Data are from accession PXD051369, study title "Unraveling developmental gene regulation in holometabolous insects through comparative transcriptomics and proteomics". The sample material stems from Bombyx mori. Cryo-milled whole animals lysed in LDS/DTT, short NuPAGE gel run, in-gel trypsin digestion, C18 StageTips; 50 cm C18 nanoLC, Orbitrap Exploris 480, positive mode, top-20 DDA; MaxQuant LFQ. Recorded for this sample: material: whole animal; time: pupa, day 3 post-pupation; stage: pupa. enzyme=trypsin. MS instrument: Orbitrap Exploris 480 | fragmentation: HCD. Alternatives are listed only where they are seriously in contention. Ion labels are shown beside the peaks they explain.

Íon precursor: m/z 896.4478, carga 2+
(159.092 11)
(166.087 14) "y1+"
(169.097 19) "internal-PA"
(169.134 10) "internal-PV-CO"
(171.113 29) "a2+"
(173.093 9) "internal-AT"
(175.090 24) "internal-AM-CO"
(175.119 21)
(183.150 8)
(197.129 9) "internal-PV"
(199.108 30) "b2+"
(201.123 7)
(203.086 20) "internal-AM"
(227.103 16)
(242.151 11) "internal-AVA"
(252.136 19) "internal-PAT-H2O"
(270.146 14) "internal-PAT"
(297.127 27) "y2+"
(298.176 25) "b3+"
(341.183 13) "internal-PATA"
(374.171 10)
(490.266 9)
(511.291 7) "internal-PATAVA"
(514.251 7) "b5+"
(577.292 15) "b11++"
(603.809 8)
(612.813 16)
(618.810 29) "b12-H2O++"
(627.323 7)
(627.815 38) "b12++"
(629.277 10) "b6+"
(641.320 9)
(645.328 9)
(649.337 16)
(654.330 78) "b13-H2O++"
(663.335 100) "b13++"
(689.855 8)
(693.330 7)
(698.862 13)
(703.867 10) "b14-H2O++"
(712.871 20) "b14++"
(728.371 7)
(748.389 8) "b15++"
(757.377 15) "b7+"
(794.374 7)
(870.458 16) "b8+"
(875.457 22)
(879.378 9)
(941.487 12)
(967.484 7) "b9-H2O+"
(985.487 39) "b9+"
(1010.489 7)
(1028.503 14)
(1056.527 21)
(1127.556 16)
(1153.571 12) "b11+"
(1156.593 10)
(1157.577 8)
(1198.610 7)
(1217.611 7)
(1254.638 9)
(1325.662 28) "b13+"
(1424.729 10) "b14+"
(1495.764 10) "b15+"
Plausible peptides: {"TPVSEDKIDPATAVAMF": 0.99}
Mods: none | Molecular formula: C79H126N18O27S | Monoisotopic mass: 1790.8761 Da | Intensity explained: 69% | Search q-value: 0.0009 | Specificity: one end was not made by the enzyme | Order taken from the database: T1-P2, S4-E5, P10-A11